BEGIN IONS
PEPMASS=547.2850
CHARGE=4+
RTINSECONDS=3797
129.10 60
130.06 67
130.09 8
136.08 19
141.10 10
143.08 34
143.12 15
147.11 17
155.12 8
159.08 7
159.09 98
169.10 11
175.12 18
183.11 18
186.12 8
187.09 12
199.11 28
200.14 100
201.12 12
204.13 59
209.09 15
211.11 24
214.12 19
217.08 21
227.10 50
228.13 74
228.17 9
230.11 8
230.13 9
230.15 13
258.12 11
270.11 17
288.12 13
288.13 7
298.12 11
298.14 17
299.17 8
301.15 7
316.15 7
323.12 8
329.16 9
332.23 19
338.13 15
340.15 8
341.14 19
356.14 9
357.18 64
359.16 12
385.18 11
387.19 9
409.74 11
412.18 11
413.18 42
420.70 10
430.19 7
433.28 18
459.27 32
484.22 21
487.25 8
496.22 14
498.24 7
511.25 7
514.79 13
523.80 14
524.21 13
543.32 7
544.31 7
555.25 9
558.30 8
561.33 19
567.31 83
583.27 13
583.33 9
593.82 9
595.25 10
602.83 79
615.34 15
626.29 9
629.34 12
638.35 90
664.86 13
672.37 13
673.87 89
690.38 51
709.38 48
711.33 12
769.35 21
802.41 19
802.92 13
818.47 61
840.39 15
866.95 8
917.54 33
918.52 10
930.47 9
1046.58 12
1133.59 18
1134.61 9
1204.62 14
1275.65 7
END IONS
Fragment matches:
* 147.11 = y1 +K
* 204.13 = y2 +G
* 332.23 = y3 +K
* 433.28 = y4 +T
* 561.33 = y5 +Q
* 690.38 = y6 +E
* 818.47 = y7 +K
* 409.74 = y7++
* 917.54 = y8 +V
* 459.27 = y8++
* 1046.58 = y9 +E
* 523.80 = y9++
* 567.31 = y10++ +S
* 602.83 = y11++ +A
* 638.35 = y12++ +A
* 673.87 = y13++ +A
* 709.38 = y14++ +A
* 866.95 = y16++ +EW
* 228.13 = b2 +NL
* 357.18 = b3 +E
* 583.27 = b5 +PE
* 769.35 = b6 +W
* 840.39 = b7 +A
* 129.10 = y1-H2O
* 130.09 = y1-NH3
* 186.12 = y2-H2O
* 543.32 = y5-H2O
* 544.31 = y5-NH3
* 672.37 = y6-H2O
* 514.79 = y9-H2O++
* 558.30 = y10-H2O++
* 593.82 = y11-H2O++
* 629.34 = y12-H2O++
* 664.86 = y13-H2O++
* 211.11 = b2-NH3
* 340.15 = b3-NH3
* 200.14 = a2
* 143.08 = AA internal
* 159.08 = AS internal
* 199.11 = EP-CO internal
* 209.09 = EP-H2O internal
* 214.12 = AAA internal
* 217.08 = SE internal
* 227.10 = EP internal
* 228.17 = VK internal
* 230.11 = QT internal
* 230.13 = WA-CO internal
* 230.15 = TK internal
* 258.12 = WA internal
* 270.11 = ASE-H2O internal
* 288.12 = ASE internal
* 298.14 = SEV-H2O internal
* 301.15 = AAAS internal
* 316.15 = SEV internal
* 329.16 = WAA internal
* 338.13 = EPE-H2O internal
* 341.14 = EQT-H2O internal
* 356.14 = EPE internal
* 359.16 = EQT internal
* 387.19 = ASEV internal
* 413.18 = PEW internal
* 484.22 = PEWA internal
* 487.25 = KEQT internal
* 555.25 = PEWAA internal
* 159.09 = Imm-W
Candidate: NLEPEWAAAASEVKEQTKGK
ID confidence: secure
PTMs: none | Molecular formula: C95H152N26O33 | Theoretical neutral mass: 2185.1015 Da | Share of listed intensity explained: 79% | From protein: Protein disulfide-isomerase A6 (PDIA6, Q15084) | Protein positions: 195-214 | Protein's organism: Homo sapiens | Precursor neutral mass: 2185.111 Da | Residues whose order the peaks leave open: N1-L2

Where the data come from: In terms of species, the sample is from Homo sapiens. Sample conditions: clinical group: histologically normal; time: fetal; material: liver; extract: basic reversed-phase peptide fractionation; method: basic reversed-phase fractionation, LTQ Orbitrap Elite; fraction: 23. The digest was prepared with trypsin. The technique used to fragment the peptides was HCD.